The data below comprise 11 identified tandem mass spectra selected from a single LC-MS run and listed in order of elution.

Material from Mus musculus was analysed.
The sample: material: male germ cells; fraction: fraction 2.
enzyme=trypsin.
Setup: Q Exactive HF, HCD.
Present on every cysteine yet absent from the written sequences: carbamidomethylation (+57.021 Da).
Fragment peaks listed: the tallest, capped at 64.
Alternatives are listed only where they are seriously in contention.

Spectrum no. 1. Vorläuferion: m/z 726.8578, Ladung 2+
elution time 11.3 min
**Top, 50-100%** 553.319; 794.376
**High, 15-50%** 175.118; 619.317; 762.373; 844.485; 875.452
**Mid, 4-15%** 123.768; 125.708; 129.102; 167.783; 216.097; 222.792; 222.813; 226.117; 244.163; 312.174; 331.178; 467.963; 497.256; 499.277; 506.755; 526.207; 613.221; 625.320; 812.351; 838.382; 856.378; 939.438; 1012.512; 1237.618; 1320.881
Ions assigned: y(1) (175.118), b(2) (216.097), y(2) (312.174), y(4) (497.256), y(8)^2 (506.755), y(10)^2 (619.317), y(5) (625.320), y(6) (762.373), y(7) (875.452), b(8)-NH3 (939.438), y(8) (1012.512), y(10) (1237.618)
Best candidate: SQPQHLHQGQHR (high)
PTMs: none
Chemical formula: C60H93N25O18
Bonds covered: 8 of 11
Residues the ladder does not order: S1-Q2, P3-Q4, G9-Q10

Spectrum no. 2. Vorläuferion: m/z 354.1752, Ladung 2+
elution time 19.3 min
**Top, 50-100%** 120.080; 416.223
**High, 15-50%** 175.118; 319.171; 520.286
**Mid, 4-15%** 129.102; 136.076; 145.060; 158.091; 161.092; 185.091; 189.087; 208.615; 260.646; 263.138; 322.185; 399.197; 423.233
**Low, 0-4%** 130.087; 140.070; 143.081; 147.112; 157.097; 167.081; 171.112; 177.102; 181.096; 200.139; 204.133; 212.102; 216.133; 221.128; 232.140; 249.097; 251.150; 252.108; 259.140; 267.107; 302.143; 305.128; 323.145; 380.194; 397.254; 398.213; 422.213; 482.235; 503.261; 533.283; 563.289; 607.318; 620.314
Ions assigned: F immonium (120.080), b(2) (145.060), int PS-CO (157.097), y(1)-NH3 (158.091), int PS-H2O (167.081), y(1) (175.118), int PS (185.091), y(4)^2 (208.615), y(2) (232.140), y(3)-NH3 (302.143), y(3) (319.171), y(4)-H2O (398.213), y(4)-NH3 (399.197), y(4) (416.223), y(5) (563.289), y(6) (620.314)
Best candidate: SGFPSGR (high)
PTMs: none
Chemical formula: C30H46N10O10
Bonds covered: 6 of 6
Residues the ladder does not order: none

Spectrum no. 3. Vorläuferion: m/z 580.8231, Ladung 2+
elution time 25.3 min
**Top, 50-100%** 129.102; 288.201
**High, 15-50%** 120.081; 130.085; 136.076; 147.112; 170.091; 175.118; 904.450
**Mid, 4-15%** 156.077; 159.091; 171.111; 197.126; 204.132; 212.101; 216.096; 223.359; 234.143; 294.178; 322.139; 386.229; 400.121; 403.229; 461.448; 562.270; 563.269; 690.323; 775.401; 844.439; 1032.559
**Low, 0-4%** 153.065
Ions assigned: y(1) (175.118), y(2) (288.201), y(3) (403.229), y(6) (775.401), y(7) (904.450), y(8) (1032.559)
Best candidate: KKEQMIDLR (high)
PTMs: none
Chemical formula: C49H89N15O15S
Bonds covered: 6 of 8
Residues the ladder does not order: Q4-I6

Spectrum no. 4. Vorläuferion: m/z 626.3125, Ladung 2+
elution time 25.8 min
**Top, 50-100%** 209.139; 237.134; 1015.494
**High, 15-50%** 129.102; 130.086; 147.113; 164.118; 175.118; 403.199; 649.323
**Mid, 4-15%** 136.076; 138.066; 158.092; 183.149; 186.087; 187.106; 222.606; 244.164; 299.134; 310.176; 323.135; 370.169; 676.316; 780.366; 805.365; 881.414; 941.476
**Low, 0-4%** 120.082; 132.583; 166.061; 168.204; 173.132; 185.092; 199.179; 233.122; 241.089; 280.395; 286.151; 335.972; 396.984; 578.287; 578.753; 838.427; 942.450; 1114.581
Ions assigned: y(1)-NH3 (158.092), y(1) (175.118), a(2) (209.139), b(2) (237.134), y(8) (1015.494), y(9) (1114.581)
Best candidate: HVNM[Oxidation]LHIESR (fairly high)
PTMs: oxidation on M4
Chemical formula: C52H86N18O16S
Bonds covered: 3 of 9
Residues the ladder does not order: N3-S9

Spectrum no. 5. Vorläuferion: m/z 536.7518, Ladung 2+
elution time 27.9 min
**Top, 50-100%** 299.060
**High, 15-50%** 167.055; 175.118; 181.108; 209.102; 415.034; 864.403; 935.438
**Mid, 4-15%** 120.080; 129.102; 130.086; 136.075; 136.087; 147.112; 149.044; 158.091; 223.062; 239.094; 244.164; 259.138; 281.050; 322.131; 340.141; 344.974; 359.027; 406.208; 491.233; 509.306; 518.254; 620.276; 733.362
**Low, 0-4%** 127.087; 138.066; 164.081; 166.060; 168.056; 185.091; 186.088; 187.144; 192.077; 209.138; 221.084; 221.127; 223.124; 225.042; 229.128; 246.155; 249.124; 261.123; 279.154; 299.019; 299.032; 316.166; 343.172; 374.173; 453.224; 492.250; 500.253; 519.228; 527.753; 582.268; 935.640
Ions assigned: y(1)-NH3 (158.091), y(1) (175.118), a(2) (181.108), b(2) (209.102), y(2)-NH3 (229.128), y(2) (246.155), int AML (316.166), b(3)-H2O (322.131), b(3) (340.141), y(3)-NH3 (343.172), int MLE (374.173), b(4) (453.224), y(4) (491.233), b(5) (582.268), y(5) (620.276), y(6) (733.362), y(7) (864.403), y(8) (935.438)
Best candidate: HAMLEMNAR (high)
PTMs: none
Chemical formula: C43H73N15O13S2
Bonds covered: 7 of 8
Residues the ladder does not order: M6-N7

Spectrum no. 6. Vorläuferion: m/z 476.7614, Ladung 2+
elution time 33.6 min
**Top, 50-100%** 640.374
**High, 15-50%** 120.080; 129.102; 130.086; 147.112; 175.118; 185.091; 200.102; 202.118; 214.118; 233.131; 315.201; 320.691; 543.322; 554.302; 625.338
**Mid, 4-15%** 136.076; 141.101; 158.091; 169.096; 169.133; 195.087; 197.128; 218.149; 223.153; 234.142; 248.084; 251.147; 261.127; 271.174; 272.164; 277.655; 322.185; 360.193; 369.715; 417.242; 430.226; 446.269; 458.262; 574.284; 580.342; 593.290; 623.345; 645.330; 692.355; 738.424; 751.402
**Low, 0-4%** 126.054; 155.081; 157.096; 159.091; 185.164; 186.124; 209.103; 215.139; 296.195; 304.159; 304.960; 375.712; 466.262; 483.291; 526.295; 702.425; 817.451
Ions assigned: a(2) (157.096), y(1)-NH3 (158.091), y(1) (175.118), b(2) (185.091), y(2)-NH3 (271.174), y(5)^2 (272.164), y(6)^2 (320.691), y(7)-H2O^2 (375.712), y(4) (446.269), int PPTGI (466.262), y(5)-NH3 (526.295), y(5) (543.322), y(6)-NH3 (623.345), y(6) (640.374), y(7)-NH3 (751.402)
Best candidate: [Acetyl]-AAQPPTGIR (high)
PTMs: acetylation on the N-terminus
Chemical formula: C41H69N13O13
Bonds covered: 5 of 8
Residues the ladder does not order: A1-A2, T6-I8

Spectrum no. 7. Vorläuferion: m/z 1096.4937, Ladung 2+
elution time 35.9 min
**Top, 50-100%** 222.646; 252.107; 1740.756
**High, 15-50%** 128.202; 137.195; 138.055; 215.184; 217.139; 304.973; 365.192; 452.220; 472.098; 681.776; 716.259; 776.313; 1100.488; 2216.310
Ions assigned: b(2) (252.107), b(3) (365.192), b(4) (452.220), y(6) (776.313), y(9) (1100.488), y(16) (1740.756)
Best candidate: NHLSPQEGGATPQVPSPCCR (fairly high)
PTMs: only the fixed ones
Chemical formula: C89H142N30O31S2
Bonds covered: 5 of 19
Residues the ladder does not order: N1-H2, P5-T11, P12-V14, P15-R20

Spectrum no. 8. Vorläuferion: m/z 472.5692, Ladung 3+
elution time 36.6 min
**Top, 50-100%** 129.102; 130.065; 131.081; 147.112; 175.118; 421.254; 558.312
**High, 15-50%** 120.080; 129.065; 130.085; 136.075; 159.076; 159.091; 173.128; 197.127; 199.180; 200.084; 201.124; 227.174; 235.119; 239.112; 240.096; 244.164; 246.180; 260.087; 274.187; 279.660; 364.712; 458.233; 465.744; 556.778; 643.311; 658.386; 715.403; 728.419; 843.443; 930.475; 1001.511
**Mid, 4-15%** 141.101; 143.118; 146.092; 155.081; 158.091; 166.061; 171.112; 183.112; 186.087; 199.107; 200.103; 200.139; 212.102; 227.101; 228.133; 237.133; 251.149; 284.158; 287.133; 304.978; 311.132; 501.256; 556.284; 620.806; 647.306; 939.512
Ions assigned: F immonium (120.080), a(2) (131.081), int GL-CO (143.118), y(1)-NH3 (158.091), b(2) (159.076), int GL (171.112), y(1) (175.118), int AQ (200.103), int LH (251.149), int SDG (260.087), y(2) (274.187), y(4)^2 (279.660), b(3) (287.133), y(6)^2 (364.712), y(3) (421.254), y(8)^2 (465.744), y(9)^2 (501.256), y(10)-H2O^2 (556.284), y(10)-NH3^2 (556.778), y(4) (558.312), y(11)-NH3^2 (620.806), y(6) (728.419), y(7) (843.443), y(8) (930.475), y(9) (1001.511)
Best candidate: SAQQASDGLHFVR (high)
PTMs: none
Chemical formula: C60H94N20O20
Bonds covered: 10 of 12
Residues the ladder does not order: S1-A2, G8-L9

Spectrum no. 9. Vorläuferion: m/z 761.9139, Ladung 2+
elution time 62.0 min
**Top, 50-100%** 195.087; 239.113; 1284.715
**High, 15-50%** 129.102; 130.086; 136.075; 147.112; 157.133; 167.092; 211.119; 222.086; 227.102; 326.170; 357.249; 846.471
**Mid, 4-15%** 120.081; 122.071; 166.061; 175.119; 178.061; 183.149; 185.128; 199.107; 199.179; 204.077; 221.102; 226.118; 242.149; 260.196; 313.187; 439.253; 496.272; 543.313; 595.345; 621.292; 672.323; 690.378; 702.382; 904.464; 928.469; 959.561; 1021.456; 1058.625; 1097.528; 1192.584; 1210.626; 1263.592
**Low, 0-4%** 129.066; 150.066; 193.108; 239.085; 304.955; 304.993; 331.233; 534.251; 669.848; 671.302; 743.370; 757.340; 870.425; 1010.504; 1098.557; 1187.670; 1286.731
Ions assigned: F immonium (120.081), y(1)-H2O (129.102), y(1)-NH3 (130.086), y(1) (147.112), int PE-CO (199.107), a(2) (211.119), b(2)-H2O (221.102), int PE (227.102), b(2) (239.113), y(2) (260.196), int PEV (326.170), y(3) (357.249), int PEVI (439.253), int PEVIG (496.272), y(5) (543.313), int PEVIGV (595.345), y(6) (690.378), y(13)-H2O^2 (702.382), y(8) (846.471), y(9) (959.561), y(10) (1058.625), y(11) (1187.670), y(12) (1284.715)
Best candidate: THPEVIGVFGEPLK (high)
PTMs: none
Chemical formula: C71H111N17O20
Bonds covered: 10 of 13
Residues the ladder does not order: T1-H2, G7-V8, G10-E11

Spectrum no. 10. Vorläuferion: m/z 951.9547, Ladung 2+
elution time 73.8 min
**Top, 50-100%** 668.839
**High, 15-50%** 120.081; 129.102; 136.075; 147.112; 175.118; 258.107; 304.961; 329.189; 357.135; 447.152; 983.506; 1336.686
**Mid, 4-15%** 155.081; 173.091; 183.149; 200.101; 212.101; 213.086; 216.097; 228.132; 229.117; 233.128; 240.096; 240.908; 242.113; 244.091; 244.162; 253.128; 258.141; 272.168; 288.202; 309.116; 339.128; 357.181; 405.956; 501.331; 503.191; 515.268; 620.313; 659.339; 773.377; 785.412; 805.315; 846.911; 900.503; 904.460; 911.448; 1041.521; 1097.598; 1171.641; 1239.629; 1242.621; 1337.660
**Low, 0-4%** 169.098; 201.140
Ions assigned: F immonium (120.081), y(1) (175.118), int PGS (242.113), y(2) (272.168), y(3) (329.189), y(4) (515.268), y(10)^2 (620.313), y(11)^2 (668.839), y(15)^2 (846.911), y(7) (904.460), y(8) (1041.521), y(10) (1239.629), y(11) (1336.686)
Best candidate: [Gln->pyro-Glu]-QVPGSDPPTHEFLWGPR (high)
PTMs: cyclisation to pyroglutamate on the N-terminus
Chemical formula: C88H123N23O25
Bonds covered: 9 of 16
Residues the ladder does not order: Q1-V2, P3-D6, P8-T9, E11-L13

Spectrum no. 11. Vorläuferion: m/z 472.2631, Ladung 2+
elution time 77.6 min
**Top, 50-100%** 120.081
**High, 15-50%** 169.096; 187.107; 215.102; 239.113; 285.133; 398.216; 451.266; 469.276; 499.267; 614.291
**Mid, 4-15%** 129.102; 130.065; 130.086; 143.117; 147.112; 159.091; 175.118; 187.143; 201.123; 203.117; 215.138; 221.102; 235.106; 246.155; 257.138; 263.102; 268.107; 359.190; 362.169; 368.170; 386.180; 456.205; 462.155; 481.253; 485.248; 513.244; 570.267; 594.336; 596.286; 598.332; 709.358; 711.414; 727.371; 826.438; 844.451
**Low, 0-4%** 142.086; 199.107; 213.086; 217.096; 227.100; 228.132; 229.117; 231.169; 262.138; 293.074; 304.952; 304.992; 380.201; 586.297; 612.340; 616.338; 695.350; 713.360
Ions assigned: F immonium (120.081), a(2) (187.107), b(2) (215.102), y(2) (231.169), int FHT-H2O (368.170), int FHT (386.180), int IFH (398.216), y(4)-H2O (451.266), y(4) (469.276), int IFHT (499.267), int DIFH (513.244), y(5)-H2O (598.332), y(5) (616.338), b(6)-H2O (695.350), y(6)-H2O (711.414), b(6) (713.360), b(7) (826.438), y(7) (844.451)
Best candidate: VDIFHTLV (high)
PTMs: none
Chemical formula: C45H70N10O12
Bonds covered: 6 of 7
Residues the ladder does not order: H5-T6